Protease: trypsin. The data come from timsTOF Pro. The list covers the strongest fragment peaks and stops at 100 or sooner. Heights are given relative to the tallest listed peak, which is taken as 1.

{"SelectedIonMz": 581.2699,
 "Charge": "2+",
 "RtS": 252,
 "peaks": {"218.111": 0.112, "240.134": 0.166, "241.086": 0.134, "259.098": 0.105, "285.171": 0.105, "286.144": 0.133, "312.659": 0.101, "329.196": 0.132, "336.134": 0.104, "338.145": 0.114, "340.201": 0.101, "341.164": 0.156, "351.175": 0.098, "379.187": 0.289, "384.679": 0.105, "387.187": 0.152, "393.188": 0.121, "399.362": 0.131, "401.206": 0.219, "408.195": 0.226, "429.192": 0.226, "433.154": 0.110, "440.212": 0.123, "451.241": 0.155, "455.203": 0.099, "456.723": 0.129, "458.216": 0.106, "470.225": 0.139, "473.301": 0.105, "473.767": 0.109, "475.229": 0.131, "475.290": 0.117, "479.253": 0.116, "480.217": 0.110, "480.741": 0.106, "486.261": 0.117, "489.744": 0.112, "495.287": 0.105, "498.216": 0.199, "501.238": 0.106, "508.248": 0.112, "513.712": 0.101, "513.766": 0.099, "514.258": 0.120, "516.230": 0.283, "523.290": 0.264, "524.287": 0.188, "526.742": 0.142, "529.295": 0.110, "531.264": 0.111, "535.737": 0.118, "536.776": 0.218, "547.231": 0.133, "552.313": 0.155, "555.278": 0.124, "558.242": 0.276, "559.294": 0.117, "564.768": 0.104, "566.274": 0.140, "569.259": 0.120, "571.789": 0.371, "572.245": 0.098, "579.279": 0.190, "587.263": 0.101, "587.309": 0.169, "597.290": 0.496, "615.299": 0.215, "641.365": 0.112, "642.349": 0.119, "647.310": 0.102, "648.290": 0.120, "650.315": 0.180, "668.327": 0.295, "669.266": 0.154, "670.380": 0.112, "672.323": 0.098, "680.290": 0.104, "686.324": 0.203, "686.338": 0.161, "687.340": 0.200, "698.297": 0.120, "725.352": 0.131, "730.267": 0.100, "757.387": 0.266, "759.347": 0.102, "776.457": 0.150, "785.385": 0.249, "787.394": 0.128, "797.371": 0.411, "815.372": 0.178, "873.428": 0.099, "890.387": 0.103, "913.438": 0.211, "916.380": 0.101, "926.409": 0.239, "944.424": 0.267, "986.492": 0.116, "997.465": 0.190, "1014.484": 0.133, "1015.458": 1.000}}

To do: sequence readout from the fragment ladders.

Neutral precursor mass: 1160.525 Da, from m/z 581.2699 at charge 2+.

Starting from a proton (1.007), the b series reads from the N-terminus:
b? 387.187: +386.180 = an unresolved gap
b? 516.230: +129.043 = E
b? 615.299: +99.069 = V
b? 686.338: +71.039 = A
b? 815.372: +129.034 = E
b? 944.424: +129.052 = E
b? 1015.458: +71.034 = A
The last b ion falls 128.06 short of MH+ minus water, which corresponds to Q

Partial sequence: [gap 386.180]EVAEEAQ.

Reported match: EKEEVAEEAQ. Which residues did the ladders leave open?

386.180: EKE, 386.180 by calculation
Whole peptide: calculated 1160.520 Da, measured 1160.525.

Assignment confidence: 99%
Fragment annotation: 218.111 (y2), 547.231 (y5), 387.187 (b3), 516.230 (b4), 615.299 (b5), 686.338 (b6), 815.372 (b7), 408.195 (b7^2), 944.424 (b8), 1015.458 (b9), 1014.484 (y9-18), 240.134 (b2-18), 498.216 (b4-18), 597.290 (b5-18), 668.327 (b6-18), 797.371 (b7-18), 926.409 (b8-18), 997.465 (b9-18)